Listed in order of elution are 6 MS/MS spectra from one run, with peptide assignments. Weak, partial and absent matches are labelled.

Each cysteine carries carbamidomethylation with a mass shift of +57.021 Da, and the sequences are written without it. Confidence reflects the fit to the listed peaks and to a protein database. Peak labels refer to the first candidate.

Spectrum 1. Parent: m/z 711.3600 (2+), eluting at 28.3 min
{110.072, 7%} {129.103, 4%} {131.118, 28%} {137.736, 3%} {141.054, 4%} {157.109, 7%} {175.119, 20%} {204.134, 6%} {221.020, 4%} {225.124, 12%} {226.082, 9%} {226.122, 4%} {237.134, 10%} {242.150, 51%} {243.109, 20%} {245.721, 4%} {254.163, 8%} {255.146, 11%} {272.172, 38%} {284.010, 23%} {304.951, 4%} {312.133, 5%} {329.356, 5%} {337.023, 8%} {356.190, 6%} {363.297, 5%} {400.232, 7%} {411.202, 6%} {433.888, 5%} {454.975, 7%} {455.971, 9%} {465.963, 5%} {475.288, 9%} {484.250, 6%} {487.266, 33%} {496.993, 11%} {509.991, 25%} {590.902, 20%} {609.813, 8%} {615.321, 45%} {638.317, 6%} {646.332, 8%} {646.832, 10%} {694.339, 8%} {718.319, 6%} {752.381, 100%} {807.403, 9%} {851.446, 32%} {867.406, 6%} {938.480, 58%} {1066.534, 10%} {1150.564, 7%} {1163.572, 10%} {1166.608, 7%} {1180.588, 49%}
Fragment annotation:
| m/z | ion |
|---|---|
| 110.072 | immonium H |
| 157.109 | y1-18 |
| 175.119 | y1 |
| 225.124 | b2-17 |
| 237.134 | internal VH |
| 242.150 | b2 |
| 243.109 | internal QN |
| 254.163 | y2-18 |
| 255.146 | y2-17 |
| 272.172 | y2 |
| 356.190 | b3 |
| 400.232 | y3 |
| 484.250 | b4 |
| 487.266 | y4 |
| 615.321 | y5 |
| 752.381 | y6 |
| 807.403 | b7 |
| 851.446 | y7 |
| 938.480 | y8 |
| 1066.534 | y9 |
| 1150.564 | b10 |
| 1163.572 | y10-17 |
| 1180.588 | y10 |
Peptide: LQNQSVHQSQPR (prob. 0.90)

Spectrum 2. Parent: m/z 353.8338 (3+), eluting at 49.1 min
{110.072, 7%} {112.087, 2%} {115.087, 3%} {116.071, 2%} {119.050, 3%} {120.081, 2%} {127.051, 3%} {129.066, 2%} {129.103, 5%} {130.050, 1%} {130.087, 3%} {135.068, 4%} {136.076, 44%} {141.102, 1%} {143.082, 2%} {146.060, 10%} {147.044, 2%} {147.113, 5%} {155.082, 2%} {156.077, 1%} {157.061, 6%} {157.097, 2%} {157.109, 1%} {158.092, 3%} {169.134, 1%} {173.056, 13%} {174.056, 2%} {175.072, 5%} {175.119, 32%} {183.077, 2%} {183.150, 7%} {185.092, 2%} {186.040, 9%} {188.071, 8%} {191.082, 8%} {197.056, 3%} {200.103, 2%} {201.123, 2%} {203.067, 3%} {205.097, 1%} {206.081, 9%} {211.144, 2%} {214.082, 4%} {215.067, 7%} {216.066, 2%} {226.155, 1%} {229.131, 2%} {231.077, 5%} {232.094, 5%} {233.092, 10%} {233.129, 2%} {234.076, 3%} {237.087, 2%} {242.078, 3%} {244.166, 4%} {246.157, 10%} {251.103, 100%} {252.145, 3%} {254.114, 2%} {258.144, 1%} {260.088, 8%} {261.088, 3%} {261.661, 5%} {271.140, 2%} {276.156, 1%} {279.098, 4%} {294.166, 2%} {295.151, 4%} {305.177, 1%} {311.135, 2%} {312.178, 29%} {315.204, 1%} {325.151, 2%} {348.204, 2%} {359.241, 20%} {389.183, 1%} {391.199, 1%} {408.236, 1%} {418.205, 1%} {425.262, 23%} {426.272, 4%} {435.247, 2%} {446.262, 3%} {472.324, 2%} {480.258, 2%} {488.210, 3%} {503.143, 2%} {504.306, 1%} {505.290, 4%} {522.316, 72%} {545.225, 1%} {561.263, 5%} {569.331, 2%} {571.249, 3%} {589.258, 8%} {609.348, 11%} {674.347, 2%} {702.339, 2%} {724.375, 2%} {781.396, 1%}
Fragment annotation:
| m/z | ion |
|---|---|
| 110.072 | immonium H |
| 112.087 | immonium R-17 |
| 136.076 | immonium Y |
| 157.097 | internal SP-28 |
| 157.109 | y1-18 |
| 158.092 | y1-17 |
| 173.056 | internal GN[Deamidated] |
| 175.072 | internal N[Deamidated]S-28 |
| 175.119 | y1 |
| 183.150 | internal PL-28 |
| 185.092 | internal SP |
| 203.067 | internal N[Deamidated]S |
| 211.144 | internal PL |
| 242.078 | internal GN[Deamidated]S-18 |
| 251.103 | a2 |
| 260.088 | internal GN[Deamidated]S |
| 261.088 | b2-18 |
| 261.661 | y4^2 |
| 279.098 | b2 |
| 294.166 | y2-18 |
| 295.151 | y2-17 |
| 305.177 | y5^2 |
| 312.178 | y2 |
| 348.204 | internal PLH |
| 391.199 | y7^2 |
| 408.236 | y3-17 |
| 425.262 | y3 |
| 504.306 | y4-18 |
| 505.290 | y4-17 |
| 522.316 | y4 |
| 609.348 | y5 |
| 724.375 | y6 |
| 781.396 | y7 |
Peptide: DYGN[Deamidated]SPLHR (prob. 0.99)

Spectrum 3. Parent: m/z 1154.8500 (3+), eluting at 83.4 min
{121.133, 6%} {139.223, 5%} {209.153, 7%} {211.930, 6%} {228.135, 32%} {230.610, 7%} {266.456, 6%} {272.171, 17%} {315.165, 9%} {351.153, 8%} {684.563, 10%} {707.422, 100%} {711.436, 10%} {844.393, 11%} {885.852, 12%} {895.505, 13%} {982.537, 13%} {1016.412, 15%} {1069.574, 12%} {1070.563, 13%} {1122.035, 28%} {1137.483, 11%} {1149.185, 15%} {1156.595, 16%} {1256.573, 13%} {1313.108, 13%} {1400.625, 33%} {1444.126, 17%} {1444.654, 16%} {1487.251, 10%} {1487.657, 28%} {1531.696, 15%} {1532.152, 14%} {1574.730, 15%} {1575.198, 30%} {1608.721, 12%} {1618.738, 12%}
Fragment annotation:
| m/z | ion |
|---|---|
| 228.135 | b2 |
| 272.171 | y2 |
| 315.165 | b3 |
| 707.422 | y6 |
| 895.505 | y8 |
| 982.537 | y9 |
| 1016.412 | b19^2 |
| 1069.574 | y10 |
| 1149.185 | prec-17^3 |
| 1156.595 | y11 |
| 1256.573 | y23^2 |
| 1400.625 | y26^2 |
| 1444.126 | y27^2 |
| 1487.657 | y28^2 |
| 1532.152 | b30^2 |
Peptide: LNSSSSSSSNSSN[Deamidated]EREDFDSTSSSSSTPPLQPR (prob. 0.65) or LNSSSSSSSN[Deamidated]SSNEREDFDSTSSSSSTPPLQPR (prob. 0.15) or LNSSSSSSSNSSNEREDFDSTSSSSSTPPLQPR selected as M+1 (prob. 0.10)

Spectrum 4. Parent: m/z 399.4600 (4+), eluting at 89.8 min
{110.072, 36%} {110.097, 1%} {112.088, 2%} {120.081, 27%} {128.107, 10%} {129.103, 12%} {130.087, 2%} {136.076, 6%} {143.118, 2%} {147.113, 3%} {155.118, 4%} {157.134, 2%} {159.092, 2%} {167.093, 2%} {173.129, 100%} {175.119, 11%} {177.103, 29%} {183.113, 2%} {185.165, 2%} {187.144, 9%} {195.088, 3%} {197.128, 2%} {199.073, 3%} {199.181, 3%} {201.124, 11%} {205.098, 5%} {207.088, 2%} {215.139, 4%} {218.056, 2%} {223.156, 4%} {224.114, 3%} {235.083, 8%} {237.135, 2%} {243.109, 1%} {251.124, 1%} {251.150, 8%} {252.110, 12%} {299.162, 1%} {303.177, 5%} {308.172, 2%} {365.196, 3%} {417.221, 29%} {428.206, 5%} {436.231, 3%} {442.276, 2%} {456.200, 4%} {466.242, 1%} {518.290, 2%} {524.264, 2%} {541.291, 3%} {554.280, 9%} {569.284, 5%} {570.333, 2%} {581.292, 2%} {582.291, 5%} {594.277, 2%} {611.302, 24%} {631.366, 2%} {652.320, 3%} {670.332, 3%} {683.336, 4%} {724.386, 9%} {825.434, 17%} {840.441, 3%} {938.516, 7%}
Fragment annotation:
| m/z | ion |
|---|---|
| 110.072 | immonium H |
| 112.088 | immonium R-17 |
| 120.081 | immonium F |
| 167.093 | internal GH-28 |
| 173.129 | a2 |
| 175.119 | y1 |
| 177.103 | internal GF-28 |
| 183.113 | b2-18 |
| 187.144 | internal LT-28 |
| 195.088 | internal GH |
| 197.128 | internal LT-18 |
| 201.124 | b2 |
| 205.098 | internal GF |
| 215.139 | internal LT |
| 223.156 | internal HL-28 |
| 224.114 | internal HN-28 |
| 243.109 | internal NQ |
| 251.150 | internal HL |
| 252.110 | internal HN |
| 303.177 | y2 |
| 308.172 | internal LGH |
| 417.221 | y3 |
| 554.280 | y4 |
| 581.292 | b11-17^2 |
| 594.277 | y5-17 |
| 611.302 | y5 |
| 724.386 | y6 |
| 825.434 | y7 |
| 938.516 | y8 |
Peptide: TVGFN[Deamidated]HLTLGHNQR (prob. 0.80) or TVGFNHLTLGHNQR selected as M+1 (prob. 0.20)
Either deamidation, or the instrument picked a heavier isotope.

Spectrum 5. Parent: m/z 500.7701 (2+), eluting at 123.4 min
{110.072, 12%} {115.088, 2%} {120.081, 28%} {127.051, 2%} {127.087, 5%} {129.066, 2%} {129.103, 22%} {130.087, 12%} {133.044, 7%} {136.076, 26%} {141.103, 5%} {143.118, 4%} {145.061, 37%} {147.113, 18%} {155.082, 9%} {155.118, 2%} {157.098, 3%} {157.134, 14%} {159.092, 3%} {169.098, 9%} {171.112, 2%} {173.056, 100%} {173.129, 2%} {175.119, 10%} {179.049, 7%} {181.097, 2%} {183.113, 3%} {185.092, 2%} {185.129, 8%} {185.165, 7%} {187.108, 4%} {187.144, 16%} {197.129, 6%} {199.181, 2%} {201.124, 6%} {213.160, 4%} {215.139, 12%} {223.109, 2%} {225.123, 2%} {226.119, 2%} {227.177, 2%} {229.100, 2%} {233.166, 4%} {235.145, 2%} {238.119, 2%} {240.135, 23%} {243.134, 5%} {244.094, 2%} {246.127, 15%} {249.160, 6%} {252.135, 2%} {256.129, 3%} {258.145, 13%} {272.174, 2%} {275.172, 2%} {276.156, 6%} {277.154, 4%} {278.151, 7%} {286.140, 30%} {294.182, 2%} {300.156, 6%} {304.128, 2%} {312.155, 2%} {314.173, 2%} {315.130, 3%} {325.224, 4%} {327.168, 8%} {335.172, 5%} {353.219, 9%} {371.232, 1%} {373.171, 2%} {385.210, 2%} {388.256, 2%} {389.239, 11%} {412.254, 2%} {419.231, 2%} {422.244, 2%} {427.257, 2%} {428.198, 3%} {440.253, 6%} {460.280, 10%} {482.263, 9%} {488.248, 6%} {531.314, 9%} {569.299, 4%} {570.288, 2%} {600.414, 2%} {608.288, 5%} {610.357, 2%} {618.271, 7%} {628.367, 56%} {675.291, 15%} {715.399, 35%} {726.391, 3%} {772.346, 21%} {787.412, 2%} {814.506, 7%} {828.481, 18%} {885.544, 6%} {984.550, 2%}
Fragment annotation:
| m/z | ion |
|---|---|
| 129.103 | y1-18 |
| 130.087 | y1-17 |
| 141.103 | internal PA-28 |
| 145.061 | a1 |
| 147.113 | y1 |
| 157.098 | internal SP-28 |
| 157.134 | internal AL-28 |
| 169.098 | internal PA |
| 173.056 | b1 |
| 173.129 | internal LS-28 |
| 183.113 | internal LS-18 |
| 185.092 | internal SP |
| 185.129 | internal AL |
| 201.124 | internal LS |
| 215.139 | internal LE-28 |
| 225.123 | internal LE-18 |
| 238.119 | internal SPA-18 |
| 240.135 | internal PAA |
| 243.134 | internal LE |
| 256.129 | internal SPA |
| 258.145 | a2 |
| 276.156 | y2 |
| 286.140 | b2 |
| 314.173 | internal ALE |
| 327.168 | internal SPAA |
| 353.219 | internal PAAL |
| 371.232 | y3-18 |
| 373.171 | b3 |
| 385.210 | internal AALE |
| 389.239 | y3 |
| 460.280 | y4 |
| 482.263 | internal PAALE |
| 531.314 | y5 |
| 610.357 | y6-18 |
| 628.367 | y6 |
| 715.399 | y7 |
| 828.481 | y8 |
Peptide: [Carbamyl]-ELSPAALEK (prob. 0.99)

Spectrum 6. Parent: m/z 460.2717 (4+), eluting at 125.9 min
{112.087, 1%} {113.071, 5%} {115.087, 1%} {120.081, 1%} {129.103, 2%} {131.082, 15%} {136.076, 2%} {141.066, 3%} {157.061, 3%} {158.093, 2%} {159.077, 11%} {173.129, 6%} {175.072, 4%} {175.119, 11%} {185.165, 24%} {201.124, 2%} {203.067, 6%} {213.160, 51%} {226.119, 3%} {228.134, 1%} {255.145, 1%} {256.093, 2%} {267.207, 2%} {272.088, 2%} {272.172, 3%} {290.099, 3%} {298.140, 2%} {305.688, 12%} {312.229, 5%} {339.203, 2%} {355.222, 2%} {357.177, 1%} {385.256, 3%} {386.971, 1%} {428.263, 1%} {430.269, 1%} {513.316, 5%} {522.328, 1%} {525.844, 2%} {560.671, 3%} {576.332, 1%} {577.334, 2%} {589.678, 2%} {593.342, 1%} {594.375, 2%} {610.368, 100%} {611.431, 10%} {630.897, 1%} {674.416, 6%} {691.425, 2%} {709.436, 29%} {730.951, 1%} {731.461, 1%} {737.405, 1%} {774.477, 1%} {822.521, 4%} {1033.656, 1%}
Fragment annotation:
| m/z | ion |
|---|---|
| 112.087 | immonium R-17 |
| 131.082 | a2 |
| 141.066 | b2-18 |
| 158.093 | y1-17 |
| 159.077 | b2 |
| 175.119 | y1 |
| 256.093 | b3-18 |
| 522.328 | y14^3 |
| 525.844 | y9^2 |
| 560.671 | y15^3 |
| 589.678 | y16^3 |
| 611.431 | y5 |
| 630.897 | y11-17^2 |
| 674.416 | y12-17^2 |
| 774.477 | y14-17^2 |
| 1033.656 | y9-17 |
Peptide: ASDSLSARPSVRPLLLR (prob. 0.90)

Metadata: The sample derives from Homo sapiens. Sample details: strain: HEK293T; material: cells; method: Q Exactive, data-dependent MS/MS. The proteins underwent trypsin digestion. Peptide fragmentation: HCD.